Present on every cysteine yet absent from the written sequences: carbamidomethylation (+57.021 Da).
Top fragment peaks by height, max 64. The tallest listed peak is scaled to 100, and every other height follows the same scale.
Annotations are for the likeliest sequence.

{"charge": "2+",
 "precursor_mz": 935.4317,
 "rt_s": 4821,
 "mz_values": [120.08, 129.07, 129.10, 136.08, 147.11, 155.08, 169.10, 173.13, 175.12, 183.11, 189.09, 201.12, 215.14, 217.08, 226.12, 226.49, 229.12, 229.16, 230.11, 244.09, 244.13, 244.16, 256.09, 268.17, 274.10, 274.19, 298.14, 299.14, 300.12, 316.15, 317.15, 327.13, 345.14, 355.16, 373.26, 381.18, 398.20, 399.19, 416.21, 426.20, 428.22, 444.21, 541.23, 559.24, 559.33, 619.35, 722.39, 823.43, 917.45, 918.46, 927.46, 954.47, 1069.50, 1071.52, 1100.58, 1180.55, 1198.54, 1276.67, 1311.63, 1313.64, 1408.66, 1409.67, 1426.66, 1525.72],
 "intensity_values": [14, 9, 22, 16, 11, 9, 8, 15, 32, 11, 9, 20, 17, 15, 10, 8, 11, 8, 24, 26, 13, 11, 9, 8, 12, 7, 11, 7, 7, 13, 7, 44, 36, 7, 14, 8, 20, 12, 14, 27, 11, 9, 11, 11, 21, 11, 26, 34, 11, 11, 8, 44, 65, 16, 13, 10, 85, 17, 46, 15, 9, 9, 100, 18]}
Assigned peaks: 175.12: y1; 274.19: y2; 373.26: y3; 722.39: y6; 823.43: y7; 954.47: y8; 1069.50: y9; 1198.54: y10; 1311.63: y11; 1426.66: y12; 1525.72: y13; 129.07: b2; 244.09: b3; 345.14: b4; 444.21: b5; 559.24: b6; 1408.66: y12-H2O; 327.13: b4-H2O; 426.20: b5-H2O; 541.23: b6-H2O; 416.21: a5; 173.13: int. TV-CO; 183.11: int. TV-H2O; 189.09: int. DT-CO; 201.12: int. TV; 217.08: int. DT; 229.12: int. DL; 256.09: int. GDT-H2O; 274.10: int. GDT; 298.14: int. DTV-H2O; 316.15: int. DTV; 136.08: imm Y; 1409.67: y12-H2O isotope
Peptide: AGDTVDLEDMTYGEVVR
Match probability: 0.99
Runners-up: none close
Monoisotopic mass: 1868.8462 Da
Bond coverage: 13 of 16
Neutral mass: 1868.849 Da

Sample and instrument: In terms of species, the sample is from Sporothrix sp. Proteins were cut into peptides with trypsin. How were the spectra acquired? On Orbitrap Exploris 480, using HCD.